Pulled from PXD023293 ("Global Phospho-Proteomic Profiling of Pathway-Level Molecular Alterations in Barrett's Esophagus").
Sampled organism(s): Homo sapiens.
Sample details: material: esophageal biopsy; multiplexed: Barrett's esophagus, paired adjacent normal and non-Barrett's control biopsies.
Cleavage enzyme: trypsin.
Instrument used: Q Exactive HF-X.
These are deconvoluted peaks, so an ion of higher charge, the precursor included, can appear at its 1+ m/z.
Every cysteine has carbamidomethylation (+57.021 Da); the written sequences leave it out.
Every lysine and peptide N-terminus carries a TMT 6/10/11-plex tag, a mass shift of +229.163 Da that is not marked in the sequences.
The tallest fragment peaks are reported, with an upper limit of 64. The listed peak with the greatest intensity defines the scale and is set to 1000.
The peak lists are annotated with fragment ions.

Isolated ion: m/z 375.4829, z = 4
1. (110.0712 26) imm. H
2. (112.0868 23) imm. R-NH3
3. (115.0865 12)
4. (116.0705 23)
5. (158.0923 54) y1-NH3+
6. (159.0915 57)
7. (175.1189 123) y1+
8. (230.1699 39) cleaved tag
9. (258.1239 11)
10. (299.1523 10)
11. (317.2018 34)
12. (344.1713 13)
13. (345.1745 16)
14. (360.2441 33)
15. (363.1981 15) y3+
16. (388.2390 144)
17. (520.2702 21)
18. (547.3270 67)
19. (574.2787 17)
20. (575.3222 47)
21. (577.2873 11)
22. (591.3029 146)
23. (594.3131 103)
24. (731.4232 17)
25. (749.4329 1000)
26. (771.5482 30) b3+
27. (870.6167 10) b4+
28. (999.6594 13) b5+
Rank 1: ALKVEHTSR
Conf.: fairly high, 90%
Next best: none found
Modifications: only the fixed ones
Formula: C60[13C]8H117N17[15N]2O18
Theoretical neutral mass: 1497.9033 Da
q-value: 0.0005
Order taken from the database: A1-K3, T7-S8